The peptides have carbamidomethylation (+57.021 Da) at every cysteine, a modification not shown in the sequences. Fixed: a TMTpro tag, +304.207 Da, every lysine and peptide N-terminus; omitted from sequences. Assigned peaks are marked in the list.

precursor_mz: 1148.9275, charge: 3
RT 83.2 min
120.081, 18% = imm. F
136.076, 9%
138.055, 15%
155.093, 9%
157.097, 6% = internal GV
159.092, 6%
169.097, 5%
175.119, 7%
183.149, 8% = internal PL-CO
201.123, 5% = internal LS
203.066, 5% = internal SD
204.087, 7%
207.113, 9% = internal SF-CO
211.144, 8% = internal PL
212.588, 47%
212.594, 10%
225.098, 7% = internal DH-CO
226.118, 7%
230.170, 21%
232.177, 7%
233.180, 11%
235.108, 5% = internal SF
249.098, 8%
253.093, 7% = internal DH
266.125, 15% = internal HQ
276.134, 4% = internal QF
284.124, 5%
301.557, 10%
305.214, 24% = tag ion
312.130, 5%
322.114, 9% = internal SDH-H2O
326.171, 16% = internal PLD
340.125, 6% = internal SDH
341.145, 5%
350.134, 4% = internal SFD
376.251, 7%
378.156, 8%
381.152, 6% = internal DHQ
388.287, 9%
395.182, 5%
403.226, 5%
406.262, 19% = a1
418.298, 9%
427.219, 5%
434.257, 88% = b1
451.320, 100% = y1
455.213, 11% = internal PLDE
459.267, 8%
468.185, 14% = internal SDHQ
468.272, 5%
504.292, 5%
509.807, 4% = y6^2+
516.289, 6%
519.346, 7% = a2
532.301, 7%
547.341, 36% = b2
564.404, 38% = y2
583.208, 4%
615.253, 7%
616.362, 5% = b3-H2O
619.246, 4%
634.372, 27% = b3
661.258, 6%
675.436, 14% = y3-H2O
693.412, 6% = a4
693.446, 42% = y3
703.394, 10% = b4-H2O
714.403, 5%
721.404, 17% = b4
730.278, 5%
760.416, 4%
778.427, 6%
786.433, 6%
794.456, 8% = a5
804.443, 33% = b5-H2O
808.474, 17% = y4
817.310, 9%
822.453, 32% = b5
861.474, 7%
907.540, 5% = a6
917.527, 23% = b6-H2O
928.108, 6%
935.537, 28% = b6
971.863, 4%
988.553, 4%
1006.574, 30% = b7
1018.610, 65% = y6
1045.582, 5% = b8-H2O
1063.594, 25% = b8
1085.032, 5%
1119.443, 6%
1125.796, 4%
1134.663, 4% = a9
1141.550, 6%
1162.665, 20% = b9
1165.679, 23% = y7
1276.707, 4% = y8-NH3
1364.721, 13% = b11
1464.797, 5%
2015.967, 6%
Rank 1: ELSSTLAGVSDVSFDSDHQFPLDELK (confident, 99%)
Formula: C140[13C]14H240N32[15N]4O52
Explained intensity: 71%
Observed mass: 3443.761 Da
Order not shown by the fragments: S10-D11, V12-Q19, P21-L22

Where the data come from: The sample derives from Rattus norvegicus. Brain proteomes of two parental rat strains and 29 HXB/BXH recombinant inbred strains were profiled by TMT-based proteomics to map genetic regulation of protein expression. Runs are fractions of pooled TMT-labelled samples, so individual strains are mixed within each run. Sample conditions: material: whole brain. Digestion of the proteins employed trypsin. Acquisition details: instrument Orbitrap Fusion, fragmentation HCD.